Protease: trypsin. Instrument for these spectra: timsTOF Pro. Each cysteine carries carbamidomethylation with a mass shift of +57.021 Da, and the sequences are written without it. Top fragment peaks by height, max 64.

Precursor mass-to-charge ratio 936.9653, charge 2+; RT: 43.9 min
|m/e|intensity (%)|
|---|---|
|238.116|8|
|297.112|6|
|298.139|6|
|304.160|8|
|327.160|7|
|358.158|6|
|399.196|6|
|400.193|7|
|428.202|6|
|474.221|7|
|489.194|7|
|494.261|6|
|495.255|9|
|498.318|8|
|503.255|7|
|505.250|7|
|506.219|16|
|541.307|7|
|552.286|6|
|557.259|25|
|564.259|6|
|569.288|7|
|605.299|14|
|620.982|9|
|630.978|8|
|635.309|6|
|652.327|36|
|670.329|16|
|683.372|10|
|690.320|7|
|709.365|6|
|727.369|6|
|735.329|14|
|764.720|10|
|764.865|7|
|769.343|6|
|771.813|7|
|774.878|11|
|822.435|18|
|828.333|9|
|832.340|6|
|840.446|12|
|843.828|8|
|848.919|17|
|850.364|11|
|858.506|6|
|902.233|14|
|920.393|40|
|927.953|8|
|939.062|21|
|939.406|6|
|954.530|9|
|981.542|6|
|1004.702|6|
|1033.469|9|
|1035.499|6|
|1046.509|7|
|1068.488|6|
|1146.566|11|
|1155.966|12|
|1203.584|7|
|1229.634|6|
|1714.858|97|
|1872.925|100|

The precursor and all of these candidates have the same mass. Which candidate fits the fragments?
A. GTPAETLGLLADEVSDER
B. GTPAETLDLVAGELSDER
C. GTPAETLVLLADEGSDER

Which one? A, GTPAETLGLLADEVSDER. Looking at matched b and y ions, we get 14 for A, 8 for B and 8 for C.

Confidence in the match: firm
Annotated peaks:
304.160: y2
506.219: y4
605.299: y5
920.393: y8
1033.469: y9
1146.566: y10
1203.584: y11
709.365: y13(2+)
1714.858: y16
327.160: b4
557.259: b6
670.329: b7
727.369: b8
840.446: b9
489.194: y4-NH3
832.340: y7-NH3
764.865: y14-H2O(2+)
848.919: y16-H2O(2+)
238.116: b3-H2O
652.327: b7-H2O
822.435: b9-H2O
927.953: parent-H2O(2+)
1872.925: parent
298.139: PAE internal
569.288: PAETLG internal